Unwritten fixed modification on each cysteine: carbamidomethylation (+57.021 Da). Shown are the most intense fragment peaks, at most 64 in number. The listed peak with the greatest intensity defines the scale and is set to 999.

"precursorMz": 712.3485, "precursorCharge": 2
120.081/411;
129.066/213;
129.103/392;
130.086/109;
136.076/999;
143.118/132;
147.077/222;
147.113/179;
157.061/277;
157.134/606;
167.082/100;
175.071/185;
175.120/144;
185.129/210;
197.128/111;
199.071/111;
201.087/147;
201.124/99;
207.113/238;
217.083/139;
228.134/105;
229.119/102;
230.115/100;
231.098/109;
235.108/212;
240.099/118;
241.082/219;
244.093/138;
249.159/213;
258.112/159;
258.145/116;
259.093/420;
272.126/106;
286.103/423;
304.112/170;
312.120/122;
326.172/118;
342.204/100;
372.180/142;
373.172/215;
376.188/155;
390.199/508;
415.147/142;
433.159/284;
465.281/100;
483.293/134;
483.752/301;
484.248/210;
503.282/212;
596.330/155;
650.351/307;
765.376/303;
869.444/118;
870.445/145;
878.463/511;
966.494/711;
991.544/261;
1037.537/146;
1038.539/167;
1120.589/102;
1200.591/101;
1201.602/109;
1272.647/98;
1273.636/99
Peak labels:
147.113	y1 +K
390.199	y3 +NE
503.282	y4 +I
650.351	y5 +F
765.376	y6 +D
878.463	y7 +L
991.544	y8 +I
1120.589	y9 +E
175.071	b2 +SS
304.112	b3 +E
433.159	b4 +E
129.103	y1-18
130.086	y1-17
258.145	y2-18
373.172	y3-17
157.061	b2-18
286.103	b3-18
415.147	b4-18
147.077	a2
342.204	internal ILD
376.188	internal LDF
120.081	Imm-F
Proposed sequence: SSEEILDFINEK (very high)
Matched intensity: 40%
Backbone bonds with an ion: 9 of 11
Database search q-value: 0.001
Neutral mass: 1422.682 Da
Stretches of unproven order: N10-E11

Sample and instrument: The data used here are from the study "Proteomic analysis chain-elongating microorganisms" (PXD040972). Recorded for this sample: organism: Clostridium kluyveri-dominated enrichment culture; material: cell pellet; medium: mineral medium. The protease used was trypsin. Acquisition details: instrument Q Exactive, fragmentation HCD.